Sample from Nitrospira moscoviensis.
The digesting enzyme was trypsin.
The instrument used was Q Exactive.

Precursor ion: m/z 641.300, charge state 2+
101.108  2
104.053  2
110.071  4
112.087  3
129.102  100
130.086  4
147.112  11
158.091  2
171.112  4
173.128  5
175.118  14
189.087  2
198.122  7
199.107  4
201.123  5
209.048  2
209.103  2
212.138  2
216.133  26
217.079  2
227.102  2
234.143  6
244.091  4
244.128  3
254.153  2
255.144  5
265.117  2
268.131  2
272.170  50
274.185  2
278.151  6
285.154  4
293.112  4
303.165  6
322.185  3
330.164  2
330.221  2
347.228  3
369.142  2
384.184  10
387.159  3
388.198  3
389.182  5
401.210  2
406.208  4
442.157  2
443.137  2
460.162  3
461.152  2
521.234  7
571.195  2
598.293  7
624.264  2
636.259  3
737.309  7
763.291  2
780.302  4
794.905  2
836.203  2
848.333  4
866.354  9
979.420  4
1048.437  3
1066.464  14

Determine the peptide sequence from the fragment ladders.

A neutral mass of 1280.585 Da follows from the precursor at m/z 641.300 with charge 2+.

Beginning at water plus a proton (19.018), read the y ions from the C-terminus:
y1 147.112: +128.094 = K
y2 278.151: +131.039 = M
y3 406.208: +128.057 = Q
y4 521.234: +115.026 = D
y5 636.259: +115.025 = D
y6 737.309: +101.050 = T
y7 866.354: +129.045 = E
y9 1066.464: +200.110 = a mass that would fit L/I + S, or T + V
Subtracting the last y ion from MH+: 215.13 = a mass that would fit K + S

b series read N-terminus first; origin at a proton (1.007):
b2 216.133: +215.126 = a mass that would fit K + S
b3 303.165: +87.032 = S

Given the precursor mass, the b ion at 303.165 and the y ion at 866.354 break bonds that are 113.08 apart: L/I

What the steps support is (215.126 Da)SLETDDQMK; they leave the rest open. I and L are not distinguished.

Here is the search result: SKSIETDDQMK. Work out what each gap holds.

SK accounts for the 215.126 gap (calc. 215.127).
Total: 1280.592 Da calculated, 1280.585 Da from the precursor.

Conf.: firm
Marked peaks:
101.108,immonium K
104.053,immonium M
129.102,y1-H2O
130.086,y1-NH3
147.112,y1
198.122,b2-H2O
199.107,b2-NH3
216.133,b2
278.151,y2
285.154,b3-H2O
303.165,b3
330.164,int SIE
388.198,y3-H2O
389.182,y3-NH3
406.208,y3
460.162,int TDDQ
461.152,int ETDD
521.234,y4
636.259,y5
737.309,y6
848.333,y7-H2O
866.354,y7
1066.464,y9